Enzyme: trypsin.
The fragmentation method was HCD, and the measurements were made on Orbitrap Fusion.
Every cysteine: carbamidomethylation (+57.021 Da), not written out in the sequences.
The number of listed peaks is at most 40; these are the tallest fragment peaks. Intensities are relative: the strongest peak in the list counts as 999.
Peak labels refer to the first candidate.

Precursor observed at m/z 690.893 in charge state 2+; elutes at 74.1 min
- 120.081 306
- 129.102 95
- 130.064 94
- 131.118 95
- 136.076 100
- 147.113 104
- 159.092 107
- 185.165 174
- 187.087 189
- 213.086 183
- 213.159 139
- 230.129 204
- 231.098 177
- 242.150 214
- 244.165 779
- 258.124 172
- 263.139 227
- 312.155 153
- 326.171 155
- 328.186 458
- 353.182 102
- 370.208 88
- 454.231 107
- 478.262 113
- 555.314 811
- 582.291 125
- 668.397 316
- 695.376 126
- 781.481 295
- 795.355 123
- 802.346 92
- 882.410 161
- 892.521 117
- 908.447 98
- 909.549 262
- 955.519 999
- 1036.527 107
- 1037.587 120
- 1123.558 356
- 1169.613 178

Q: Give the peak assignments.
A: 147.113 is y1 +K | 244.165 is y2 +P | 555.314 is y5 +PVD | 668.397 is y6 +L | 781.481 is y7 +L | 231.098 is b2 +ET | 129.102 is y1-H2O | 892.521 is y8-NH3 | 213.086 is b2-H2O | 326.171 is b3-H2O | 454.231 is b4-H2O | 582.291 is b5-H2O | 695.376 is b6-H2O | 242.150 is internal LQ | 312.155 is internal PVD | 370.208 is internal LQQ

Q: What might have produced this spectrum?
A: ETLQQLLPVDPK (99%)

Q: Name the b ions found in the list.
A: b2.

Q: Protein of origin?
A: Trans-Golgi network integral membrane protein TGN38 (Ttgn1, P19814), residues 107 to 118 (not unique: other genes encoding it, 1).

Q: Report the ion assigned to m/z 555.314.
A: Identity of m/z 555.314: y5 - the last 5 residues (PVDPK), charge 1+.

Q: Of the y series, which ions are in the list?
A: y1, y2, y5, y6 and y7.